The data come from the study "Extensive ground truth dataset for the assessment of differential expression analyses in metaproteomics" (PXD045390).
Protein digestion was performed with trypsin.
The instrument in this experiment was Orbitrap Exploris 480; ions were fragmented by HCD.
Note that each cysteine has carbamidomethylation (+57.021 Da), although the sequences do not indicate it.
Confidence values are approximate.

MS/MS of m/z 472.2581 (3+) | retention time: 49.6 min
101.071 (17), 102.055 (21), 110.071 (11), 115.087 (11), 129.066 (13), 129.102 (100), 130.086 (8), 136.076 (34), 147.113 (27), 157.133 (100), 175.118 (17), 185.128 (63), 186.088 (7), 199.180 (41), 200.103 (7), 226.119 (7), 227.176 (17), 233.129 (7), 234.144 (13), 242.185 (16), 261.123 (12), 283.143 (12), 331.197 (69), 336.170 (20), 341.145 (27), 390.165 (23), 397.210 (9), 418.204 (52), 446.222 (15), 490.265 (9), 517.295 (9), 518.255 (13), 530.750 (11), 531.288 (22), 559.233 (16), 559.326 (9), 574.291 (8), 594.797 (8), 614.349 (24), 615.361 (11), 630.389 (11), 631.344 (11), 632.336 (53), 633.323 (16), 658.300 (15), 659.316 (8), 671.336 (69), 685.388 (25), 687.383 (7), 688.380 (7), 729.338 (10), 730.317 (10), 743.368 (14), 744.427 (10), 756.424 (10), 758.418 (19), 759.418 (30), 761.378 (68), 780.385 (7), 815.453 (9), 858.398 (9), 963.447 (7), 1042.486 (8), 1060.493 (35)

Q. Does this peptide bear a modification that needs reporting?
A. No, none to report.

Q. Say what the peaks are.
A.
| m/z | ion |
|---|---|
| 101.071 | Imm-Q |
| 102.055 | Imm-E |
| 129.102 | y1-H2O |
| 130.086 | y1-NH3 |
| 136.076 | Imm-Y |
| 147.113 | y1 |
| 199.180 | a2 |
| 227.176 | b2 |
| 234.144 | y2 |
| 331.197 | y3 |
| 336.170 | y6 2+ |
| 341.145 | internal PQD |
| 390.165 | internal PYE |
| 446.222 | y4 |
| 530.750 | y9 2+ |
| 594.797 | y10 2+ |
| 671.336 | y6 |
| 744.427 | b6 |
| 963.447 | y8 |
| 1042.486 | y9-H2O |
| 1060.493 | y9 |

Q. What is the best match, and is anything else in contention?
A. ILKPYEPQDPSK
Confidence: 99%
Likely also present: DKDAEVAAGPEIAK, 3+, precursor 471.91. Ions: b5 559.233, y6 614.349, b6 658.300, y7 685.388, b7 729.338, y8 756.424